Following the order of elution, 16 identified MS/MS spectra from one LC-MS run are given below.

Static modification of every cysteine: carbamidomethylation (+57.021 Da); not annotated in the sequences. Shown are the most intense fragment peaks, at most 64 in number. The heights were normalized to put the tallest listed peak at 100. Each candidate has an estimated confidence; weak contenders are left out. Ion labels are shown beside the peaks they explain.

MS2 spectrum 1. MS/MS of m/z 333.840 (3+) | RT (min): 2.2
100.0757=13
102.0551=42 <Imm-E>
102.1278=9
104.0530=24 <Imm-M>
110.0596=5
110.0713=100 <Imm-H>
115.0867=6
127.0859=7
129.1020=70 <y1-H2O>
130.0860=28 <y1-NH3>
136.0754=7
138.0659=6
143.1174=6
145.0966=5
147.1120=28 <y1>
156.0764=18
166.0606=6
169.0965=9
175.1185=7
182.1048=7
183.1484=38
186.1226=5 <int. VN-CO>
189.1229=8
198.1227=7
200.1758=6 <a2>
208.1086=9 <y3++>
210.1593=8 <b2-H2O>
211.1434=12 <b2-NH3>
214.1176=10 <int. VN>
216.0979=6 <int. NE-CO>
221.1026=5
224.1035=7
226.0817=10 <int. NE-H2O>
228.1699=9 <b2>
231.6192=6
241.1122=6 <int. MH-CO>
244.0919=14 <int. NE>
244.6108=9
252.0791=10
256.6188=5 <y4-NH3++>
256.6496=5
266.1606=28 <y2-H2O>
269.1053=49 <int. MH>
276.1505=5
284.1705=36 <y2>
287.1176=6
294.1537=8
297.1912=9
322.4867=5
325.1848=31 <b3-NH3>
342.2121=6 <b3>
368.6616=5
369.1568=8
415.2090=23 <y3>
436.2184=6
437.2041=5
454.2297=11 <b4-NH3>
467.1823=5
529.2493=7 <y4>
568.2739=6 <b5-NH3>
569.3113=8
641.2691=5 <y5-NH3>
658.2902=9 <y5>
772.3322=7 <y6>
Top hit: KVNENMHK
Confidence: 99%
Modified residues: none
Formula: C41H70N14O13S
Order taken from the database: K1-V2

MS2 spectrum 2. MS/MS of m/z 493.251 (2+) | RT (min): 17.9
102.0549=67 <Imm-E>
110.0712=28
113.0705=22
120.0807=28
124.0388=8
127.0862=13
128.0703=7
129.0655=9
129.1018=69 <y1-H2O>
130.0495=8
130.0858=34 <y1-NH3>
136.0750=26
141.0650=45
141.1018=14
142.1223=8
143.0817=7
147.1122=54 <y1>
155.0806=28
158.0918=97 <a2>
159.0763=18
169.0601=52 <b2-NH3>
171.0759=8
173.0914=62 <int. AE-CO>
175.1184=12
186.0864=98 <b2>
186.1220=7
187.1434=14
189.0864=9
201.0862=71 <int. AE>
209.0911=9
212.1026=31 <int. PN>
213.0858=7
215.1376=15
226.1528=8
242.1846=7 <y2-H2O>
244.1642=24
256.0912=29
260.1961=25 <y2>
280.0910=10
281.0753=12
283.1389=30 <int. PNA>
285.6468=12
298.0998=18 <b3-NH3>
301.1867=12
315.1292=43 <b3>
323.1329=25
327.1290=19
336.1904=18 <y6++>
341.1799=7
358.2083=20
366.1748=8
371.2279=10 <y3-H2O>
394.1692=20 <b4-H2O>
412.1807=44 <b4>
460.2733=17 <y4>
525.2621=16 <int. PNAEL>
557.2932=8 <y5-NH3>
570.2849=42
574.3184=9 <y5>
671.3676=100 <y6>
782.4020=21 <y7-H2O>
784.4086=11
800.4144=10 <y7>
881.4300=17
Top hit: NAEPNAELK
Confidence: 99%
Modified residues: none
Formula: C41H68N12O16
Order taken from the database: N1-A2, A6-E7

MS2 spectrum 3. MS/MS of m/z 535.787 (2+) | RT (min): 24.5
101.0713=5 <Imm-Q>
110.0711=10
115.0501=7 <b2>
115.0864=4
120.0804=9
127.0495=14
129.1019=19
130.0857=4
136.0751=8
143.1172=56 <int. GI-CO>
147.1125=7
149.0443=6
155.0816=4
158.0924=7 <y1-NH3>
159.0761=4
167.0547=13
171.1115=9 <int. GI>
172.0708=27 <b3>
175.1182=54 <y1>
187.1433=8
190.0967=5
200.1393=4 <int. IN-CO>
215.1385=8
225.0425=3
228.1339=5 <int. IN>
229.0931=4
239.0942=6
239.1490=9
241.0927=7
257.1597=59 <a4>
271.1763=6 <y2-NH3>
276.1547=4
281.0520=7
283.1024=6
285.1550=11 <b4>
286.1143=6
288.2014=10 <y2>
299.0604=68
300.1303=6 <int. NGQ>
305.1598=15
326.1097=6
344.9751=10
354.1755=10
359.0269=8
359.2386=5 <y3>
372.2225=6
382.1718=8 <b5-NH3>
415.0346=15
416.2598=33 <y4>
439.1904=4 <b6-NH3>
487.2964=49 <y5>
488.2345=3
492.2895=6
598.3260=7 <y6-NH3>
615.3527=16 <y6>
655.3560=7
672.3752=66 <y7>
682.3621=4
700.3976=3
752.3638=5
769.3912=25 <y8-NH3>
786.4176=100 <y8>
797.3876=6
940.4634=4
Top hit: GGGINGQAGAIR
Confidence: 99%
Modified residues: none
Formula: C43H75N17O15
Order taken from the database: none

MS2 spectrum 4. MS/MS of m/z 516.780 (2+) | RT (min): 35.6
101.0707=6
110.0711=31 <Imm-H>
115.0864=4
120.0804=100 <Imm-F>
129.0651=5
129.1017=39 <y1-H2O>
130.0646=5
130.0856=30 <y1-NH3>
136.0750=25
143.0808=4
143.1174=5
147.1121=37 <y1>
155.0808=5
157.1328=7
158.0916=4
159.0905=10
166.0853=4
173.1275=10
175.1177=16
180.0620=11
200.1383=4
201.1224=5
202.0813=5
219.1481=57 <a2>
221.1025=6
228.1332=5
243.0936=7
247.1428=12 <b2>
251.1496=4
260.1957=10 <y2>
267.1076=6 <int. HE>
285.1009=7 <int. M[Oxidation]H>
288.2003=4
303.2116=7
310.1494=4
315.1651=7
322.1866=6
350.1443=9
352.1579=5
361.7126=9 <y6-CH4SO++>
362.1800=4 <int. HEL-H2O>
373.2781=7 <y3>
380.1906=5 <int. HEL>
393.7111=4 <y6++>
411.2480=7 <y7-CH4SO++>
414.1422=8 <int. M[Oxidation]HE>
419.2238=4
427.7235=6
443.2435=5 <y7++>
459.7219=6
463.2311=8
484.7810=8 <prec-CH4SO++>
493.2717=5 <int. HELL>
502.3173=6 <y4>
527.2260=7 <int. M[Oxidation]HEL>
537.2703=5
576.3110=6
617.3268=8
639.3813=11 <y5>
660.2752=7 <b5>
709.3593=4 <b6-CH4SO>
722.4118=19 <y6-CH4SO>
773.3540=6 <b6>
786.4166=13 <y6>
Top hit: FVM[Oxidation]HELLK
Confidence: 99%
Modified residues: oxidation on M3
Formula: C48H77N11O12S
Order taken from the database: none

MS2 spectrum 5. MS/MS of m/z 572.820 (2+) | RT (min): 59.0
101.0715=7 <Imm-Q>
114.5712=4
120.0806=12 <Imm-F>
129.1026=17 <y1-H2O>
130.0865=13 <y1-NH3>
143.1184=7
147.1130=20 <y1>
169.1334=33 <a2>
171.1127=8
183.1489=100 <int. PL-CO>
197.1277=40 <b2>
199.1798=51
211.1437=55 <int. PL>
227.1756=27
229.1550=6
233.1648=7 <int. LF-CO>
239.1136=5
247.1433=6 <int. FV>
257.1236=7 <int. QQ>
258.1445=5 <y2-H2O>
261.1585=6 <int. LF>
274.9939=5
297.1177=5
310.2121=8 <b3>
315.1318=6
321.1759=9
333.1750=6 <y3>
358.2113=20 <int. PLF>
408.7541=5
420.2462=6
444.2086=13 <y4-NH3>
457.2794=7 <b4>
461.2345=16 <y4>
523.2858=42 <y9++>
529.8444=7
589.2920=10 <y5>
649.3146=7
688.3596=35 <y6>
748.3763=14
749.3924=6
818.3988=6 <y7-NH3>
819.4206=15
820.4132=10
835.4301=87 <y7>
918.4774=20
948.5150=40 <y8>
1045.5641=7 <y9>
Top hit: VPLFVQQGEK
Confidence: 99%
Modified residues: none
Formula: C53H85N13O15
Order taken from the database: G8-E9

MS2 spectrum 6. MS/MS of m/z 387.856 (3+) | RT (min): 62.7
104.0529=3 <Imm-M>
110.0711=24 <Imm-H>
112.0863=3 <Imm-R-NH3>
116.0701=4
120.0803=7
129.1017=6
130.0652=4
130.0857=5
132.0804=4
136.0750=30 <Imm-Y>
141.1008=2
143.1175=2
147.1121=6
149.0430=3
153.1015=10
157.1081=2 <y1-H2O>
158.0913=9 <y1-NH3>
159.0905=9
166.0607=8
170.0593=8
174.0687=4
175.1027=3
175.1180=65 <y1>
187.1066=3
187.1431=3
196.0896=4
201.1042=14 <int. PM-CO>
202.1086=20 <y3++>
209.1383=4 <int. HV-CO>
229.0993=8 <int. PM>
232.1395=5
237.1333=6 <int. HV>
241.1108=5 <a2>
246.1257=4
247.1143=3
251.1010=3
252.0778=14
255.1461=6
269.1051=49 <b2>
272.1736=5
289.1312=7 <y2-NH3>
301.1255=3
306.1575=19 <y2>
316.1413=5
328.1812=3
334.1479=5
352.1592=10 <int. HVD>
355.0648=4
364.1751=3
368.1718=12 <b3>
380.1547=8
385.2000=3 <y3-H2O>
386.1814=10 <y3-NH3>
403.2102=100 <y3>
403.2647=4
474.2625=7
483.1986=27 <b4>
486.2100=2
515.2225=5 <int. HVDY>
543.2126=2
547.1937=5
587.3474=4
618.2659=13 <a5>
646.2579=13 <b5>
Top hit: MHVDYIPMR
Confidence: 99%
Modified residues: none
Formula: C51H80N14O13S2
Order taken from the database: M1-H2

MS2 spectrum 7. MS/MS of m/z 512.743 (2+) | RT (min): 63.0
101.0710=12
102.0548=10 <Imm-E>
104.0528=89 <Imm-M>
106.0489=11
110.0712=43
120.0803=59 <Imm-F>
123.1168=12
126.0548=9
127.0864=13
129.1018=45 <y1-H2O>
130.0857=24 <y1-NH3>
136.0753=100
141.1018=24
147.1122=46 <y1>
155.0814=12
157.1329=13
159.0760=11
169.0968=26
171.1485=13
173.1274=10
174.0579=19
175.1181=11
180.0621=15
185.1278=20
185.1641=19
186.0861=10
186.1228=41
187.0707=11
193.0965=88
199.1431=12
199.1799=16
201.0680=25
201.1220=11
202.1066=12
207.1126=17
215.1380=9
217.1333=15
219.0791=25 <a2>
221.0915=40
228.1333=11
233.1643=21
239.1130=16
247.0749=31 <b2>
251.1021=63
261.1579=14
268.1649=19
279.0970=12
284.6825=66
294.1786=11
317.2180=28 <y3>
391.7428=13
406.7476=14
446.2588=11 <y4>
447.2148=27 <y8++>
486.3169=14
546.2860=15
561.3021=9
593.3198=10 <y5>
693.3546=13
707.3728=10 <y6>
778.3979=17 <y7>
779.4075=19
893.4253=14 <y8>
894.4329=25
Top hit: MDANFEGLK
Confidence: 99%
Modified residues: none
Formula: C44H69N11O15S
Order taken from the database: G7-L8

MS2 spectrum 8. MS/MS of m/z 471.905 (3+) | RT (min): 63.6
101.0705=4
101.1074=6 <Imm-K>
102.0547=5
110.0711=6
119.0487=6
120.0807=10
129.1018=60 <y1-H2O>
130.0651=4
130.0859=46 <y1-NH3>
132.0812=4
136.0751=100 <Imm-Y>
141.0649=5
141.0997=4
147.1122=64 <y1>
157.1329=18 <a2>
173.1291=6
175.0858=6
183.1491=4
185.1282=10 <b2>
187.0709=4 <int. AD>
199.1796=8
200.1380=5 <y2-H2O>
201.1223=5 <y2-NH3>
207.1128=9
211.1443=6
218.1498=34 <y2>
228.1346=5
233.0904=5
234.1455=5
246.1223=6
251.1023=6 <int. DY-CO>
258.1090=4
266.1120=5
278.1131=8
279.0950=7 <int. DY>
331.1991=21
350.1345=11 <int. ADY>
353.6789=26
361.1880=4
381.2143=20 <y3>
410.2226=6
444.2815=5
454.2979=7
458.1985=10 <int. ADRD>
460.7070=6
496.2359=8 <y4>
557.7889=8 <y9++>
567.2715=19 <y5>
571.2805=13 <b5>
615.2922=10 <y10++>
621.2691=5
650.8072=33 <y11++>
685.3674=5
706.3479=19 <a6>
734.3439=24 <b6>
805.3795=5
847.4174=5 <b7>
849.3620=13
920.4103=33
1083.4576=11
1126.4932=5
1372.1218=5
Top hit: IADRDYLADYAK
Confidence: 99%
Modified residues: none
Formula: C63H96N16O21
Order taken from the database: R4-D5

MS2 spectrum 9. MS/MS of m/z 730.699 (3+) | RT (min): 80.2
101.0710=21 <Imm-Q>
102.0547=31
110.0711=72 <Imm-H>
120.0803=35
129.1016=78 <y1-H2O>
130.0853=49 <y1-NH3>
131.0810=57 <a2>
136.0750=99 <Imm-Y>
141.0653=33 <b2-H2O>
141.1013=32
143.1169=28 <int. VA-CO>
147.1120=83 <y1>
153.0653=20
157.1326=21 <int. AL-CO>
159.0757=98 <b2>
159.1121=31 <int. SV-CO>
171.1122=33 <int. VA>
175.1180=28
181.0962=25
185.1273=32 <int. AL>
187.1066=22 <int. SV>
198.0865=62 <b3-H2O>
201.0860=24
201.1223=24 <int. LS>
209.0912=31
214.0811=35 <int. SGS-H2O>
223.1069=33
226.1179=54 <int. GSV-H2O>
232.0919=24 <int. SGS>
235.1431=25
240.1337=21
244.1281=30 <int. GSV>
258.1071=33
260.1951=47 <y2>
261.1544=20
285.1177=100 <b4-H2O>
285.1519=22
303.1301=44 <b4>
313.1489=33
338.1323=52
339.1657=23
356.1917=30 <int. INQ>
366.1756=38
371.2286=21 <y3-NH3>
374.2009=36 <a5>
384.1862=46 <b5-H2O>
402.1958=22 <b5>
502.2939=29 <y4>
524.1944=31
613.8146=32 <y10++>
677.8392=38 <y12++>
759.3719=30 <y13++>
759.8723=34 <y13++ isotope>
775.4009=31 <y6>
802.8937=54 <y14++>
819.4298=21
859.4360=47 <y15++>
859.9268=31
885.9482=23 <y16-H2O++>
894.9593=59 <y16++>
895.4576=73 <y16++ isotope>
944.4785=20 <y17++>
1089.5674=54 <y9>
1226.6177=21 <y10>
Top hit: ASGSVALSYGAHSNLCINQIK
Confidence: 99%
Modified residues: only the fixed ones
Formula: C93H152N28O31S
Order taken from the database: A1-S2, G3-S4, G10-A11, S13-L15, C16-I17, N18-Q19

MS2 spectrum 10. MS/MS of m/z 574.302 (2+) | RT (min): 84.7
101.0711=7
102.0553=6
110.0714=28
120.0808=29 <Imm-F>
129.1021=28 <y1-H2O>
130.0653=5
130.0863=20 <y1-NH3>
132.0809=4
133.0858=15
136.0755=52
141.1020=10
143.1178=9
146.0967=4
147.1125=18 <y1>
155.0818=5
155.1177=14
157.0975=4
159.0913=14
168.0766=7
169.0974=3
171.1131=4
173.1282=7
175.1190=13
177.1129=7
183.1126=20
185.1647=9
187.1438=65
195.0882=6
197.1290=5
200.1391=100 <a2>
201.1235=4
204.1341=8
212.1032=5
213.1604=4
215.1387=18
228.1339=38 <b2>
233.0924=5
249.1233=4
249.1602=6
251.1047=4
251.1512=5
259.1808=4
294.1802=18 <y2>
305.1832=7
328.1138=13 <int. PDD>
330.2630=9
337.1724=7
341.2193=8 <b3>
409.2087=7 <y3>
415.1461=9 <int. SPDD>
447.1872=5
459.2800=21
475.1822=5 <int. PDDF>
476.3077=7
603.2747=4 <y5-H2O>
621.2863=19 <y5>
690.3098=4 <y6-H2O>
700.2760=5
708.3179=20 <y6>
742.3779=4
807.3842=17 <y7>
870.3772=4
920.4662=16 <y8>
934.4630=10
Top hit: NIIVSPDDFK
Confidence: 99%
Modified residues: none
Formula: C52H82N12O17
Order taken from the database: N1-I2, P6-D7

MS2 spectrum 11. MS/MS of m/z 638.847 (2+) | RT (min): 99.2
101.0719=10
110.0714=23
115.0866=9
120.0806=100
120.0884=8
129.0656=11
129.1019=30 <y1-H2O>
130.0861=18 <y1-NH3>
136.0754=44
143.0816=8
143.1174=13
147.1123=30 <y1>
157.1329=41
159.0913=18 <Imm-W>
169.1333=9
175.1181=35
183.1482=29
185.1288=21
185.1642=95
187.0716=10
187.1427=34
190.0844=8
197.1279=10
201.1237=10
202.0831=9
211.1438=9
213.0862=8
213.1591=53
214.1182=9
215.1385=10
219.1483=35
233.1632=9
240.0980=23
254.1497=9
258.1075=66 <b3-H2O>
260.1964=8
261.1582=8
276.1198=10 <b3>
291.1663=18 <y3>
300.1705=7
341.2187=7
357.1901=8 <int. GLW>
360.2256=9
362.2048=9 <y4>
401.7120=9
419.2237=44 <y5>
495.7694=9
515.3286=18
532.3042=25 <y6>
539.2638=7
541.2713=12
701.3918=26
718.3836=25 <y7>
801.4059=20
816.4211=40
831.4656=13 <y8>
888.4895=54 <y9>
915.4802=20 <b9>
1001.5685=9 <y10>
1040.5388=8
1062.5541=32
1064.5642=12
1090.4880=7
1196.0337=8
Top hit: SSTIGLWIGAGSK
Confidence: 99%
Modified residues: none
Formula: C57H93N15O18
Order taken from the database: S1-T3, G11-S12

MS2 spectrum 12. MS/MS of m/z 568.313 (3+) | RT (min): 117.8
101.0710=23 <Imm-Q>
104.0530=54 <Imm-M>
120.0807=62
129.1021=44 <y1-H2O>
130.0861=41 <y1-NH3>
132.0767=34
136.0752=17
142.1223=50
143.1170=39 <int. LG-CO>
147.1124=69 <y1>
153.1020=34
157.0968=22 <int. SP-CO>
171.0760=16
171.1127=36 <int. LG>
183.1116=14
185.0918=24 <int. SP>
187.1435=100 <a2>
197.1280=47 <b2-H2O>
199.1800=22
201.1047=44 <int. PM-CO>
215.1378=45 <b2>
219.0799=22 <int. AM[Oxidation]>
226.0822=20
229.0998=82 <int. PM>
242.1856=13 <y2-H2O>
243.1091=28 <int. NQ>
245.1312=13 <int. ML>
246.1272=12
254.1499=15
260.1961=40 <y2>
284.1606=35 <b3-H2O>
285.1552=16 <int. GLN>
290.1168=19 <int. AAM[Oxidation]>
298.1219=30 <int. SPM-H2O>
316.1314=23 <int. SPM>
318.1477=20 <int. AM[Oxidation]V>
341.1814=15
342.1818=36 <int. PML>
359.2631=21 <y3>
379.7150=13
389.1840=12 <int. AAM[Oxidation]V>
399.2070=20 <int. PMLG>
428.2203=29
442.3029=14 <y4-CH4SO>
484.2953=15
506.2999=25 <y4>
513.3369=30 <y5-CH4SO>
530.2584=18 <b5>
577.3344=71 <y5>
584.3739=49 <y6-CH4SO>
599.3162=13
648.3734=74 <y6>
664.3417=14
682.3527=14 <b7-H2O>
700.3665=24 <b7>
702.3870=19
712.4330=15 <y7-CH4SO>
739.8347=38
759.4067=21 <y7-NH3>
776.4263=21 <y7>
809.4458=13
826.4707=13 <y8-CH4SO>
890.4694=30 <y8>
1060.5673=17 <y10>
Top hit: ITSPMLGLNQAAM[Oxidation]VLK
Confidence: 99%
Modified residues: oxidation on M13
Formula: C74H131N19O22S2
Order taken from the database: I1-T2, S3-M5

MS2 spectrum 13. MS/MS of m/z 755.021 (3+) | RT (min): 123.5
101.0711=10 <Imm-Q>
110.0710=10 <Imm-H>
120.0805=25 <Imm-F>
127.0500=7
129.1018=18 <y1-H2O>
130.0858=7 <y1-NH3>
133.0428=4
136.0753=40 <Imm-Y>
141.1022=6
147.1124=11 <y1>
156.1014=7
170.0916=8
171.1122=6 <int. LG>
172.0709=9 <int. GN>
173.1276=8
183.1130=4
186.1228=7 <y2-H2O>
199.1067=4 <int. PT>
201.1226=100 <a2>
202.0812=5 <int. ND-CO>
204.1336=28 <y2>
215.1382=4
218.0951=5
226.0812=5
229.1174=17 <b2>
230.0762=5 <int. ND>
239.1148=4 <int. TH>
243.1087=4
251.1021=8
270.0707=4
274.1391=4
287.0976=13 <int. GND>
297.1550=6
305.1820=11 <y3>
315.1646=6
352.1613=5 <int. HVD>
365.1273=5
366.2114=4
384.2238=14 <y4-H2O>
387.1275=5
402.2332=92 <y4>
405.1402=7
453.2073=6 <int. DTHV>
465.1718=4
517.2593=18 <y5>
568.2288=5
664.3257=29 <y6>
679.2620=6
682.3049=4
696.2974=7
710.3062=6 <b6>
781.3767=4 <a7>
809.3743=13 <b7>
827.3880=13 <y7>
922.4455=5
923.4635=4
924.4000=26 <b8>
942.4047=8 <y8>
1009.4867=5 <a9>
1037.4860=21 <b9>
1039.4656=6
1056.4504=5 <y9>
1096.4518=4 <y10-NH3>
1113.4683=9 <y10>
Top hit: DIQDTHVDLLGNDYFDPTGK
Confidence: 99%
Modified residues: none
Formula: C99H147N25O36
Order taken from the database: D1-I2, Q3-H6

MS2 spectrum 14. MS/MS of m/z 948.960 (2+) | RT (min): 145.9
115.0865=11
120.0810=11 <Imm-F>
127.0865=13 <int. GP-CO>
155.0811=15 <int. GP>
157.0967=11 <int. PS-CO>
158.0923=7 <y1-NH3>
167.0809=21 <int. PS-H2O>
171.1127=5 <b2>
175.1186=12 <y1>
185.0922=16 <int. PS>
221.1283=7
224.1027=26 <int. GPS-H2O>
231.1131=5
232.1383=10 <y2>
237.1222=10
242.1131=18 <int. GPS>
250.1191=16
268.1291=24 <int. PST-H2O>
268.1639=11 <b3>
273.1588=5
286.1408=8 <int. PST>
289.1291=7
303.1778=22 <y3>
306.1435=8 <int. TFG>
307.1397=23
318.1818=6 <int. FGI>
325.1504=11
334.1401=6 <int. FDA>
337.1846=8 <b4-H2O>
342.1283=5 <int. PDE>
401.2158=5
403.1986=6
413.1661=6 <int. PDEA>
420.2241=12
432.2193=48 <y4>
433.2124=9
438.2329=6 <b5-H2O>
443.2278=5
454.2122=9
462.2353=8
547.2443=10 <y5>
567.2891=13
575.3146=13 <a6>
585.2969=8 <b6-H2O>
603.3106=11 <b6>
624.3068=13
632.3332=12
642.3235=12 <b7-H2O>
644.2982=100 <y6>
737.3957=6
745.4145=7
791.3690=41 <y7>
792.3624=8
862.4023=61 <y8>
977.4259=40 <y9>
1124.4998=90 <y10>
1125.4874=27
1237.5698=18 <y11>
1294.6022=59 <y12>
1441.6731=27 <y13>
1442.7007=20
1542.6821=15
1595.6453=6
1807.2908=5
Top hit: LGPSTFGIFDAFPDEAGR
Confidence: 99%
Modified residues: none
Formula: C87H125N21O27
Order taken from the database: L1-G2, S4-T5

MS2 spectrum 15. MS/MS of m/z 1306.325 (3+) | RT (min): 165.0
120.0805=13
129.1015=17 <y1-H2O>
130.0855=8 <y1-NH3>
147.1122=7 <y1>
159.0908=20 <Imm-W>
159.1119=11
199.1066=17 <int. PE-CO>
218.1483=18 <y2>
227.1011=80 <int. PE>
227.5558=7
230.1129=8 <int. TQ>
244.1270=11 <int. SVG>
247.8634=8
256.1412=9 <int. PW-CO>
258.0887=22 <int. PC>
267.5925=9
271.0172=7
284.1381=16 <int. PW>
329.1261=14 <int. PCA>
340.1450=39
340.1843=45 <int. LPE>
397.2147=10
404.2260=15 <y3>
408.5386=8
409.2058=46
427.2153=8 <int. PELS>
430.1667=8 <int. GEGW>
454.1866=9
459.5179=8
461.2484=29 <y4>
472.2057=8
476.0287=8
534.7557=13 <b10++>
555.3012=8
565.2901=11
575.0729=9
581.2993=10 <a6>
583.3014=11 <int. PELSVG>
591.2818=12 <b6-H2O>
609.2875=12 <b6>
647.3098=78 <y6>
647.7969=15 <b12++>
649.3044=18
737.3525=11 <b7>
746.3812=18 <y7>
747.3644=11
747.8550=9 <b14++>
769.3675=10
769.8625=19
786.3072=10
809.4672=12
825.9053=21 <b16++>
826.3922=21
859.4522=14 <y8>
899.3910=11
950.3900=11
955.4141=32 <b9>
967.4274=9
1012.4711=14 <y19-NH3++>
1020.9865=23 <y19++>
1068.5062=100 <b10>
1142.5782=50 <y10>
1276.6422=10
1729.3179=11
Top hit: IAESHAQM[Oxidation]ALPELSVGLLPCAGGTQNLPWLVGEGWAK
Confidence: 90%
Modified residues: oxidation on M8
Formula: C175H274N46O52S2
Order taken from the database: I1-A6, M8-A9, P11-E12, L13-S14, V15-G16, P19-L27, P28-W29, G32-E33

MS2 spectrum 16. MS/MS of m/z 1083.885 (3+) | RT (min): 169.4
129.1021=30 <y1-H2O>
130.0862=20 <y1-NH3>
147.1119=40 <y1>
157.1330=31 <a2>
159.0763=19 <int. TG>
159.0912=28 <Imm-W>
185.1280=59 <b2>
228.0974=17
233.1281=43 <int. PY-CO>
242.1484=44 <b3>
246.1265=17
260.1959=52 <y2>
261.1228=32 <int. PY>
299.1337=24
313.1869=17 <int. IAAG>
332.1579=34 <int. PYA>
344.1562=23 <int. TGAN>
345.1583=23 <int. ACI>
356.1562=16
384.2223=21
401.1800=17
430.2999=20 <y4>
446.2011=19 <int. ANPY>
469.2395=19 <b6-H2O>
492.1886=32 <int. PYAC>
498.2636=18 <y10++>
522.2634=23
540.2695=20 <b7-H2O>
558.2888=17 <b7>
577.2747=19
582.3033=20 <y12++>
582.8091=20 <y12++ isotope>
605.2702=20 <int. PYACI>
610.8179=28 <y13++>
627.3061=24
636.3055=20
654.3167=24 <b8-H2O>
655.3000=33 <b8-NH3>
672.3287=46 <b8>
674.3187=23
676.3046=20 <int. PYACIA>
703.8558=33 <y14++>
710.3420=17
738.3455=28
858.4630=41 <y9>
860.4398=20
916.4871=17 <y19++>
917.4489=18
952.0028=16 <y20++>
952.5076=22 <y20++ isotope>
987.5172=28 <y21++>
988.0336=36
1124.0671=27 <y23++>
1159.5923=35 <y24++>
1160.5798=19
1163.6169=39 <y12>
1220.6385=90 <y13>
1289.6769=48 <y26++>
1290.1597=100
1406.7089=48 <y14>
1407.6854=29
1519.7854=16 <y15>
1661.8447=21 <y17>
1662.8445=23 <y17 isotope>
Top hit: LAGSTGANPYACIAAGIAALWGPAHGGANEAVLK
Confidence: 99%
Modified residues: only the fixed ones
Formula: C144H225N41O43S
Order taken from the database: L1-A2, S4-A7, P9-Y10, C12-I13, G16-I17, P23-A24, G26-E30, A31-V32

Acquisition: enzyme=trypsin. Tandem mass spectra were obtained on Q Exactive by means of HCD fragmentation.